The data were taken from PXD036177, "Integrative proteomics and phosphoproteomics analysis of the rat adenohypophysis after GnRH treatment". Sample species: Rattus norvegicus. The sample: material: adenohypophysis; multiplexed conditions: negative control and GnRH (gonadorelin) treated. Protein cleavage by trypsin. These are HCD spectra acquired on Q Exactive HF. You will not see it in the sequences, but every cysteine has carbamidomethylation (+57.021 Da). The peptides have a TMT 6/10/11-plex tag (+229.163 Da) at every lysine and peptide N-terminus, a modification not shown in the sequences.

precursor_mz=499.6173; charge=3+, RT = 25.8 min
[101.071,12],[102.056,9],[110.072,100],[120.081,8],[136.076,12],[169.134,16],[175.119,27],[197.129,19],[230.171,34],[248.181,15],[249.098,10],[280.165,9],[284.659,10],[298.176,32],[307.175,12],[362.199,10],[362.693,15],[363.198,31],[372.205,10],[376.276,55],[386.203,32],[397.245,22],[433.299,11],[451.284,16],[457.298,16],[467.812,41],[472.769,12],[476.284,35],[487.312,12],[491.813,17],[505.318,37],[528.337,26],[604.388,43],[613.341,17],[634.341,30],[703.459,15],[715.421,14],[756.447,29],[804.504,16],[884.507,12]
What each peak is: 175.119 y1 +R, 363.198 y3 +ST, 476.284 y4 +L, 613.341 y5 +H, 307.175 y5 2+, 457.298 b2 +VQ, 528.337 b3 +A, 756.447 b5 +LD, 884.507 b6 +Q, 362.199 y6-H2O 2+, 362.693 y6-NH3 2+, 101.071 immonium Q, 110.072 immonium H, 230.171 cleaved tag
Candidate: VQALDQHLSTR (confidence 99%)
Mods: only the fixed ones | Molecular formula: C61[13C]4H110N19[15N]O20 | Precursor error: -0.6 ppm | Bonds covered: 7 of 10 | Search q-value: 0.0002 | Measured neutral mass: 1495.830 Da | Order taken from the database: V1-Q2, L4-D5, S9-T10